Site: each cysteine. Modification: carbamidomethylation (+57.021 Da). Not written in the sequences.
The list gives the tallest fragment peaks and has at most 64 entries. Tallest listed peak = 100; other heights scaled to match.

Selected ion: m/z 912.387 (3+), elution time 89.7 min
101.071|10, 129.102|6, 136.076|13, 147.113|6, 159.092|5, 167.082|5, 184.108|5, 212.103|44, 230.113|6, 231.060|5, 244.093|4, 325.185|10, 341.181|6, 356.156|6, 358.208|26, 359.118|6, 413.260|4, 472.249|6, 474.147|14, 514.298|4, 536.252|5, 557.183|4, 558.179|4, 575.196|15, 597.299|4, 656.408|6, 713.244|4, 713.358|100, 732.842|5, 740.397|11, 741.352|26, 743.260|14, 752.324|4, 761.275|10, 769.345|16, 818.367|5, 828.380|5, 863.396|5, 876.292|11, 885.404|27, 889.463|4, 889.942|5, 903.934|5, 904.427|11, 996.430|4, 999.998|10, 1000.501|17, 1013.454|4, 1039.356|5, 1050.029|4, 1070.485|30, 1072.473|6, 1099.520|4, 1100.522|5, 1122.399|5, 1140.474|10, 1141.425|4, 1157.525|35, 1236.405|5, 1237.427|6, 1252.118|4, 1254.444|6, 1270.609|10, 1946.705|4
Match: N[Deamidated]DQDTWDYTNPNLSGQGDPGSNPNK [98%]
Molecular formula: C113H163N33O47 | Explained intensity: 76% | Backbone bonds with an ion: 18 of 24 | Protein's organism: Homo sapiens | Measured neutral mass: 2734.139 Da | Order not shown by the fragments: N1-D2, T9-N10, P11-N12, P19-S21, P23-N24
Fragment matches:
147.113 y1
358.208 y3
472.249 y4
713.358 y7
828.380 y8
885.404 y9
1013.454 y10
1070.485 y11
1157.525 y12
1270.609 y13
741.352 y15^2+
231.060 b2
359.118 b3
474.147 b4
575.196 b5
761.275 b6
876.292 b7
1039.356 b8
1254.444 b10
129.102 y1-H2O
341.181 y3-NH3
996.430 y10-NH3
1140.474 y12-NH3
732.842 y15-NH3^2+
1072.473 y20-NH3^2+
557.183 b5-H2O
743.260 b6-H2O
1122.399 b9-H2O
1237.427 b10-NH3
184.108 int. NP-CO
212.103 int. NP
244.093 int. DQ
325.185 int. PNL
356.156 int. PGSN
597.299 int. PNLSGQ
101.071 immonium Q
136.076 immonium Y
159.092 immonium W

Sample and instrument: Source species: Homo sapiens. Experimental condition: method: Q Exactive, LC-MS/MS. The peptides result from digestion with trypsin. Fragmentation mode: HCD.